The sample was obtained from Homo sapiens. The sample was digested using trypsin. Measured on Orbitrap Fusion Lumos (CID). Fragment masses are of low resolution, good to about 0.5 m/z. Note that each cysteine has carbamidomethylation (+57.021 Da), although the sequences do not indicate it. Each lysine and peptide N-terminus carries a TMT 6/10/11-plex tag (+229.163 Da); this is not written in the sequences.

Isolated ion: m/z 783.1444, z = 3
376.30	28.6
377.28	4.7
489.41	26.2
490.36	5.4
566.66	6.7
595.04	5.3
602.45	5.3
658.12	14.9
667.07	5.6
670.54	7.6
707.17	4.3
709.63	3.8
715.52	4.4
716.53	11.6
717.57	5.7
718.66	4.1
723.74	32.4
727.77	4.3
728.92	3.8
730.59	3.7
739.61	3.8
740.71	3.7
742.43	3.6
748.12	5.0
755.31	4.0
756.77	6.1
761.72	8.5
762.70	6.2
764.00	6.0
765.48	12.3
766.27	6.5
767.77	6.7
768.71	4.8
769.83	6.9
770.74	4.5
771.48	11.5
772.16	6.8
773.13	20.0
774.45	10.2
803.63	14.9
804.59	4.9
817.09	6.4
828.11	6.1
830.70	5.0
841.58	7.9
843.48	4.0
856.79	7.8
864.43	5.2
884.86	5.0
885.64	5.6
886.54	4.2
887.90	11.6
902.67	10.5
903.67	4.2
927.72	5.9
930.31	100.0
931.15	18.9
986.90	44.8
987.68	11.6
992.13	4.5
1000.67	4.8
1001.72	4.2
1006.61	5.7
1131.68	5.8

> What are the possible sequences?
{"IGFLGLGLMGSGIVSNLLK": "99%"}

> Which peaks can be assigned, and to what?
b17 2+ = 930.31, b18 2+ = 986.90, b13 2+ = 723.74, y1 = 376.30, y2 = 489.41, b14 2+ = 773.13, b12-H2O 2+ = 658.12, y5 = 803.63, y4 = 716.53, y6 = 902.67, b9 = 1131.68, y6-NH3 = 885.64, y2 isotope = 490.36, y3 = 602.45, b6 = 830.70, y5 isotope = 804.59, b8 = 1000.67, y1 isotope = 377.28, y6 isotope = 903.67

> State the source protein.
Cytokine-like nuclear factor N-PAC (GLYR1, Q49A26), residues 270 to 288.

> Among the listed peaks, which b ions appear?
b6, b8, b9, b13, b14, b17 and b18.

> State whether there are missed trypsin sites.
None.